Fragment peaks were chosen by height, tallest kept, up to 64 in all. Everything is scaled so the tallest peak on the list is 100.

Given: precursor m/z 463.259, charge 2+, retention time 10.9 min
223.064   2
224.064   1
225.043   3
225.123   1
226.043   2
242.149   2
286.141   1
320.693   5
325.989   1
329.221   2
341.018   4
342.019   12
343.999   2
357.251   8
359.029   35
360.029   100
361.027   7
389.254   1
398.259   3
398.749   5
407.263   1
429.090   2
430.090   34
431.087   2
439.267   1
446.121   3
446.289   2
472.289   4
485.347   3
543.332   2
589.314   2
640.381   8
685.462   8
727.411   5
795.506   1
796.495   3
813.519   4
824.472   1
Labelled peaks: y5 = 640.381 | y5^2 = 320.693 | y6 = 727.411 | y3 = 472.289 | y4 = 543.332 | y7 = 824.472 | b3 = 286.141
Putative peptide: TPSPAPK(lac)R (weak)
Measured neutral mass: 924.503 Da

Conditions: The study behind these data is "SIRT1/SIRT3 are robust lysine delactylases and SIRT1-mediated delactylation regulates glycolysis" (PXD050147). Sample source (organism): Homo sapiens. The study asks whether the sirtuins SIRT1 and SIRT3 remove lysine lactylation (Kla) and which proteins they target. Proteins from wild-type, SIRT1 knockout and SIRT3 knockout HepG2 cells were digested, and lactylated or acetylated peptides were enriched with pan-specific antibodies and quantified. Recorded for this sample: strain: HepG2; material: cells; health: hepatoblastoma; genotype: SIRT1 knockout; extract: lysine lactylation peptide enrichment (pan anti-Kla). The peptides come from proteins digested with trypsin. For these measurements the instrument was Q Exactive HF and fragmentation was done by HCD.